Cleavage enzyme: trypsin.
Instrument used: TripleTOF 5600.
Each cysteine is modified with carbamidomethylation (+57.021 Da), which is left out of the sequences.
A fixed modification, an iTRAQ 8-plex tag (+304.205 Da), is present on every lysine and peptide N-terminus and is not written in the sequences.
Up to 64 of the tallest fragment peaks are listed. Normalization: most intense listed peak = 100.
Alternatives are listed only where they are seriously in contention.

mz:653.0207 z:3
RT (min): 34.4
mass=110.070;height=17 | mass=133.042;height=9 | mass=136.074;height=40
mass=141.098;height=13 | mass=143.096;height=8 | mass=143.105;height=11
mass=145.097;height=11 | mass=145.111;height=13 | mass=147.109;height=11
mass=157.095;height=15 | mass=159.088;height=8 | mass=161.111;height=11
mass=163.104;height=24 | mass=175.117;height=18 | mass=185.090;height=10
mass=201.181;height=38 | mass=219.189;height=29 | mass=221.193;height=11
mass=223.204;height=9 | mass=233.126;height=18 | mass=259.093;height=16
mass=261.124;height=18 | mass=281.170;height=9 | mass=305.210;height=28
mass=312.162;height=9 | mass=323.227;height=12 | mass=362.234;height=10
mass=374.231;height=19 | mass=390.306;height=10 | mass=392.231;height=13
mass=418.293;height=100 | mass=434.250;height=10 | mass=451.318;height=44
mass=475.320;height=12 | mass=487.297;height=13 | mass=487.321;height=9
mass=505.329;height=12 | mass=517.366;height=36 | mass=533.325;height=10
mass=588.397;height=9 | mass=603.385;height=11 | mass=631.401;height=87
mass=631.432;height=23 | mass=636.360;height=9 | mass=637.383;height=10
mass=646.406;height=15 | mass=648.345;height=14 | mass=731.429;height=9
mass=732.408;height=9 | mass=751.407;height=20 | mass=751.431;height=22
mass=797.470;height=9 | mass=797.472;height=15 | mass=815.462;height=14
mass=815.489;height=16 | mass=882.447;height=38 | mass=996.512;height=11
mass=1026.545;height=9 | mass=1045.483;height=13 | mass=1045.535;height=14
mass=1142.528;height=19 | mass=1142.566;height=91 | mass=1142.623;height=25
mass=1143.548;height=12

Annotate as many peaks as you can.
175.117 y1 +R | 487.297 y4 +LQA | 751.407 y6 +TY | 882.447 y7 +M | 1142.566 y9 +PY | 418.293 b1 +I | 517.366 b2 +V | 631.401 b3 +N | 815.489 b5 +PS | 797.472 b5-H2O | 390.306 a1 | 136.074 Imm-Y | 305.210 tag ion

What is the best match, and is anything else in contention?
IVNPSPYMTYLQAR
Chance of being right: 99%
Other possibilities: none found

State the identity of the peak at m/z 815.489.
m/z 815.489, ion b5, the first 5 residues (IVNPS), charge 1+.

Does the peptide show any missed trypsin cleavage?
The peptide contains none.